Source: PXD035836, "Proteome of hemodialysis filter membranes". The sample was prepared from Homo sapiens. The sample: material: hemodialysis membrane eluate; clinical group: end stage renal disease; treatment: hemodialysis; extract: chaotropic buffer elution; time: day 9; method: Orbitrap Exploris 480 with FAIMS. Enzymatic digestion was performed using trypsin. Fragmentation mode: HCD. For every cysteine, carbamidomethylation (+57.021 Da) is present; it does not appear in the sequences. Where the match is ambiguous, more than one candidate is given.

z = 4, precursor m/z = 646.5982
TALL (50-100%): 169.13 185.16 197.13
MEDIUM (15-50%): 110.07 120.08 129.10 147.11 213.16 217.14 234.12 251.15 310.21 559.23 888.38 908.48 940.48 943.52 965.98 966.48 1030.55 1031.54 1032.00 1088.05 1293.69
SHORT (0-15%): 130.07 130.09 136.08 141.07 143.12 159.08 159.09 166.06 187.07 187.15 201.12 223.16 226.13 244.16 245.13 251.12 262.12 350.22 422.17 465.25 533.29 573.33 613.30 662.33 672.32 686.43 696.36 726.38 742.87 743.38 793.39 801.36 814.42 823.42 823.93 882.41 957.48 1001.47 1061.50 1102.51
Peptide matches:
1. VLPVLMDGIQSHPQKPFYTVGEK (confidence 0.99)
Monoisotopic mass: 2582.3567 Da
Error: +2.7 ppm
Protein match: Complement component C7 (C7, P10643)
Taxon: Homo sapiens
Neutral mass: 2582.364 Da
Residues whose order the peaks leave open: V1-L2, L5-M6, G8-I9, Q10-H12, P13-K15, P16-F17, T19-E22
Ions assigned: {"immonium H": 110.07, "immonium F": 120.08, "y(1)-H2O": 129.10, "y(1)-NH3": 130.09, "immonium Y": 136.08, "y(1)": 147.11, "a(2)": 185.16, "b(2)": 213.16, "b(3)": 310.21, "y(5)": 533.29, "PVLMDG internal": 613.30, "y(6)": 696.36, "y(14)-H2O(2+)": 814.42, "y(14)(2+)": 823.42, "y(14)(2+) iso1": 823.93, "y(16)(2+)": 908.48, "y(8)": 940.48, "y(17)-NH3(2+)": 957.48, "y(17)(2+)": 965.98, "y(17)(2+) iso1": 966.48, "y(19)(2+)": 1088.05, "y(11)": 1293.69}